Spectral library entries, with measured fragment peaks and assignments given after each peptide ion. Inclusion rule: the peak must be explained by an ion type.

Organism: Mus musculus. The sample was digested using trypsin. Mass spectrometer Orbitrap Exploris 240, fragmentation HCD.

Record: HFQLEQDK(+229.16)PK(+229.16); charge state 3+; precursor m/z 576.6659
m/z: 110.071 | I: 100 = imm. H;
m/z: 230.170 | I: 47 = tag ion;
m/z: 257.139 | I: 36 = a2;
m/z: 376.275 | I: 33 = y1;
m/z: 285.134 | I: 32 = b2;
m/z: 473.329 | I: 23 = y2;
m/z: 415.797 | I: 21 = y3 2+;
m/z: 658.402 | I: 17 = y7 2+;
m/z: 796.467 | I: 16 = y9 2+ iso1;
m/z: 395.182 | I: 16 = b3-H2O;
m/z: 722.431 | I: 16 = y8 2+;
m/z: 120.081 | I: 11 = imm. F;
m/z: 795.965 | I: 11 = y9 2+;
m/z: 713.920 | I: 10 = y8-NH3 2+;
m/z: 601.860 | I: 9 = y6 2+;
m/z: 276.134 | I: 7 = internal FQ;
m/z: 455.317 | I: 6 = y2-H2O;
m/z: 537.338 | I: 6 = y5 2+;
m/z: 413.193 | I: 5 = b3;
m/z: 713.427 | I: 4 = y8-H2O 2+;
m/z: 830.587 | I: 3 = y3;
m/z: 1073.671 | I: 3 = y5
ID confidence: confident, 99%

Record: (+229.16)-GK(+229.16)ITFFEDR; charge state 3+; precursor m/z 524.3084
m/z: 175.119 | I: 100 = y1;
m/z: 120.081 | I: 62 = imm. F;
m/z: 290.145 | I: 56 = y2;
m/z: 503.334 | I: 43 = b5 2+;
m/z: 698.905 | I: 34 = b8 2+;
m/z: 429.800 | I: 30 = b4 2+;
m/z: 641.389 | I: 30 = b7 2+;
m/z: 576.868 | I: 29 = b6 2+;
m/z: 158.092 | I: 15 = y1-NH3;
m/z: 814.371 | I: 13 = y6;
m/z: 112.087 | I: 12 = imm. R-NH3;
m/z: 713.322 | I: 10 = y5;
m/z: 273.119 | I: 9 = y2-NH3;
m/z: 518.305 | I: 8 = parent-H2O 3+;
m/z: 379.277 | I: 8 = b3 2+;
m/z: 566.256 | I: 8 = y4;
m/z: 322.735 | I: 6 = b2 2+;
m/z: 927.458 | I: 6 = y7
ID confidence: probable, 90%

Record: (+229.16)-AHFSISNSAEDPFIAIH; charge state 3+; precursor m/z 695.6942
m/z: 120.081 | I: 100 = imm. F;
m/z: 110.071 | I: 76 = imm. H;
m/z: 438.272 | I: 53 = b2;
m/z: 156.077 | I: 49 = y1;
m/z: 336.690 | I: 43 = b4 2+;
m/z: 327.685 | I: 35 = b4-H2O 2+;
m/z: 672.377 | I: 35 = b4;
m/z: 585.339 | I: 17 = b3;
m/z: 293.174 | I: 16 = b3 2+;
m/z: 654.361 | I: 15 = b4-H2O;
m/z: 427.742 | I: 13 = b6-H2O 2+;
m/z: 245.128 | I: 13 = internal PF;
m/z: 697.401 | I: 13 = y6;
m/z: 217.133 | I: 12 = internal PF-CO;
m/z: 301.214 | I: 12 = b1;
m/z: 340.198 | I: 11 = y3;
m/z: 269.161 | I: 11 = y2;
m/z: 785.457 | I: 10 = b5;
m/z: 201.123 | I: 9 = internal SI;
m/z: 528.279 | I: 9 = b8-H2O 2+;
m/z: 159.076 | I: 9 = internal SA;
m/z: 202.082 | I: 8 = internal SN;
m/z: 410.277 | I: 7 = a2;
m/z: 219.640 | I: 7 = b2 2+;
m/z: 453.281 | I: 6 = y4;
m/z: 173.128 | I: 6 = internal SI-CO
ID confidence: confident, 99%

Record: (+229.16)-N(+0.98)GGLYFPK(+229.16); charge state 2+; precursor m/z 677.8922
m/z: 473.328 | I: 100 = y2;
m/z: 345.197 | I: 96 = b1;
m/z: 230.170 | I: 62 = tag ion;
m/z: 1010.586 | I: 41 = y7;
m/z: 735.387 | I: 40 = b5;
m/z: 882.454 | I: 31 = b6;
m/z: 620.397 | I: 24 = y3;
m/z: 376.275 | I: 19 = y1;
m/z: 854.461 | I: 18 = a6;
m/z: 572.324 | I: 17 = b4;
m/z: 544.329 | I: 13 = a4;
m/z: 707.391 | I: 12 = a5;
m/z: 783.459 | I: 10 = y4;
m/z: 136.076 | I: 7 = imm. Y;
m/z: 120.081 | I: 6 = imm. F;
m/z: 459.239 | I: 6 = b3;
m/z: 668.886 | I: 4 = parent-H2O 2+;
m/z: 402.219 | I: 3 = b2;
m/z: 228.134 | I: 3 = internal GGL;
m/z: 602.386 | I: 2 = y3-H2O;
m/z: 317.203 | I: 2 = a1;
m/z: 391.197 | I: 2 = internal GGLY;
m/z: 717.375 | I: 2 = b5-H2O;
m/z: 896.544 | I: 2 = y5;
m/z: 979.505 | I: 2 = b7
ID confidence: confident, 99%